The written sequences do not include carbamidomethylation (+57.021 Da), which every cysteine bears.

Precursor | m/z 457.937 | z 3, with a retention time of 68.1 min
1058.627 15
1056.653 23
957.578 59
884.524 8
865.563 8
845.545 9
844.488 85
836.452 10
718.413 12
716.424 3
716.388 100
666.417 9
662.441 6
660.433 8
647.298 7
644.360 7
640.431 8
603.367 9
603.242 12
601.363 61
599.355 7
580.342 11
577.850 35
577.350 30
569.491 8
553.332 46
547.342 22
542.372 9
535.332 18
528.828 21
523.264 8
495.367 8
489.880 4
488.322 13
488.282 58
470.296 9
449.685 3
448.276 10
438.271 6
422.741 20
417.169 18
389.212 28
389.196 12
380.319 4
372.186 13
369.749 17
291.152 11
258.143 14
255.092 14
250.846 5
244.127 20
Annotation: y3+ +VDR 389.21 | y4+ +V 488.28 | y5+ +L 601.36 | y6+ +D 716.39 | y7+ +K 844.49 | y7++ 422.74 | y8+ +I 957.58 | y9+ +V 1056.65 | y9++ 528.83 | y10++ +P 577.35 | b8+ 884.52 | b11++ +VVD 599.36 | y3-NH3+ 372.19 | internal KD 244.13 | internal IKDL 470.30 | internal PVIKD 553.33 | internal PVIKDL 666.42 | y10++ 13C 577.85
Best candidate: AFPVIKDLVVDR
Reliability: very strong
Also possible: -
PTMs: none | Theoretical neutral mass: 1370.7922 Da | Backbone bonds with an ion: 9 of 11 | Observed mass: 1370.789 Da

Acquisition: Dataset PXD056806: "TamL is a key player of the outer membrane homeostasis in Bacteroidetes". The sample under study is from Flavobacterium johnsoniae. The sample: medium: CYE medium. For digestion, trypsin was used. Mass spectrometer used: timsTOF Pro.